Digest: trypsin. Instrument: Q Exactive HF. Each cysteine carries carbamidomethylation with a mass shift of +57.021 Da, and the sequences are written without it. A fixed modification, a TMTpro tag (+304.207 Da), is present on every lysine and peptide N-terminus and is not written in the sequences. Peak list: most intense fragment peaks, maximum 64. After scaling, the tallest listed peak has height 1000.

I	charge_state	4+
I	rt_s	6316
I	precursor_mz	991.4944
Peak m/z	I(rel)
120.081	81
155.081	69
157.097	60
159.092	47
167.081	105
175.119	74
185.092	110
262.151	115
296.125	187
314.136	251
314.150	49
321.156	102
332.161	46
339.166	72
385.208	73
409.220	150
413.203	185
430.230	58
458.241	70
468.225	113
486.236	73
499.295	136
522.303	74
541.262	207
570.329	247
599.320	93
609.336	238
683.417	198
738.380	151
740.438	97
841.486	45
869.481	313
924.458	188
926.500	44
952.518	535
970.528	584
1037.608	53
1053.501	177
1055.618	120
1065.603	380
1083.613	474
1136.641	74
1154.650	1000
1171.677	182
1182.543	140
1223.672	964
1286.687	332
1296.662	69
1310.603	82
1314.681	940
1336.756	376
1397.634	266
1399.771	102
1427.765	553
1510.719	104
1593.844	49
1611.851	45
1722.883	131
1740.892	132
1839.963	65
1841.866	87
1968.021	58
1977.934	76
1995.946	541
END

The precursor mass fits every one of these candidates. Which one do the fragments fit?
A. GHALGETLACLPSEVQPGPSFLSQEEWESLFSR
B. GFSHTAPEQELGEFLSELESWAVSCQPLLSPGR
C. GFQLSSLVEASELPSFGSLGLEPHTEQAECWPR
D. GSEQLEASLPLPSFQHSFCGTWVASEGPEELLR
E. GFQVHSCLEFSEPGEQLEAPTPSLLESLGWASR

A, peptide GHALGETLACLPSEVQPGPSFLSQEEWESLFSR. Looking at matched b and y ions, we get 28 for A, 1 for B, 4 for C, 1 for D and 3 for E.

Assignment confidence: very strong, 99%
Peak identities: F immonium (120.081), internal PG (155.081), internal PS-CO (157.097), W immonium (159.092), internal PS-H2O (167.081), y1 (175.119), internal PS (185.092), y2 (262.151), internal PSE-H2O (296.125), internal PSE (314.136), internal PSF-H2O (314.150), internal PSF (332.161), internal PGPS (339.166), y3 (409.220), internal PSEV (413.203), internal LACL (458.241), internal PGPSF (486.236), b2 (499.295), y4 (522.303), internal PSEVQ (541.262), b3 (570.329), internal PGPSFL (599.320), y5 (609.336), b4 (683.417), y6 (738.380), b5 (740.438), a6 (841.486), b6 (869.481), y7 (924.458), b7-H2O (952.518), b7 (970.528), y8 (1053.501), a8 (1055.618), b8-H2O (1065.603), b8 (1083.613), b9-H2O (1136.641), b9 (1154.650), y9 (1182.543), a10 (1286.687), b10-H2O (1296.662), y10 (1310.603), b10 (1314.681), y11 (1397.634), a11 (1399.771), b11 (1427.765), y12 (1510.719), b13-H2O (1593.844), b13 (1611.851), b14-H2O (1722.883), b14 (1740.892), b15 (1839.963), y15 (1841.866), b16 (1968.021), y17-H2O (1977.934), y17 (1995.946)